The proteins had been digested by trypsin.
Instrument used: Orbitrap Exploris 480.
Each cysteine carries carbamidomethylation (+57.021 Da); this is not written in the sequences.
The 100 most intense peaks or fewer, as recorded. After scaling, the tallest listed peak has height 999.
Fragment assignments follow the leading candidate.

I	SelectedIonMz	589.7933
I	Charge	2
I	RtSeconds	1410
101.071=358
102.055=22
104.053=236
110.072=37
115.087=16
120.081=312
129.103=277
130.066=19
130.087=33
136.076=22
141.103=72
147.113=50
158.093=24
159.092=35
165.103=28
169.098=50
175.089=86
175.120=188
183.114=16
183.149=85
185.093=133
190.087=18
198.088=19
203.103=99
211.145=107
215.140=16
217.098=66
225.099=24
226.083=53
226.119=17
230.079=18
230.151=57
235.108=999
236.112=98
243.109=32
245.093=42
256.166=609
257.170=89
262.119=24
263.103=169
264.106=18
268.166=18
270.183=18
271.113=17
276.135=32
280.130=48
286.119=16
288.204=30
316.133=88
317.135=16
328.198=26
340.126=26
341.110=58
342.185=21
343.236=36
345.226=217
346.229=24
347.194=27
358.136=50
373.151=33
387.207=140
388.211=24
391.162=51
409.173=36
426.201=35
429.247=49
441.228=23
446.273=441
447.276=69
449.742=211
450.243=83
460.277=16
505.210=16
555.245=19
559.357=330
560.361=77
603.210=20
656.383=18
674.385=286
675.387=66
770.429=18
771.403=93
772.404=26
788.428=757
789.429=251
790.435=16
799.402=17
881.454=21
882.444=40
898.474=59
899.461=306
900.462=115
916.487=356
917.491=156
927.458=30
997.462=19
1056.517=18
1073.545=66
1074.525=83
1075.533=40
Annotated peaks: 175.120 y(1), 288.204 y(2), 345.226 y(3), 446.273 y(4), 559.357 y(5), 674.385 y(6), 788.428 y(7), 916.487 y(8), 263.103 b(2), 391.162 b(3), 505.210 b(4), 158.093 y(1)-NH3, 328.198 y(3)-NH3, 429.247 y(4)-NH3, 771.403 y(7)-NH3, 898.474 y(8)-H2O, 899.461 y(8)-NH3, 449.742 y(8)-H2O++, 245.093 b(2)-H2O, 373.151 b(3)-H2O, 603.210 b(5)-NH3, 235.108 a(2), 215.140 internal IT, 230.079 internal ND, 243.109 internal QN, 276.135 internal FQ, 358.136 internal QND, 101.071 imm Q, 120.081 imm F, 236.112 a(2) 13C, 264.106 b(2) 13C, 346.229 y(3) 13C, 447.276 y(4) 13C, 450.243 y(8)-H2O++ 13C, 560.361 y(5) 13C, 675.387 y(6) 13C, 772.404 y(7)-NH3 13C, 789.429 y(7) 13C, 790.435 y(7) 13C2, 900.462 y(8)-NH3 13C, 917.491 y(8) 13C
ID: DFQNDITGIR (confidence 99%)
Molecular formula: C50H79N15O18 | Calculated mass: 1177.5728 Da | Precursor error: -0.6 ppm | Bonds covered: 8 of 9 | Observed mass: 1177.572 Da | Order not shown by the fragments: D1-F2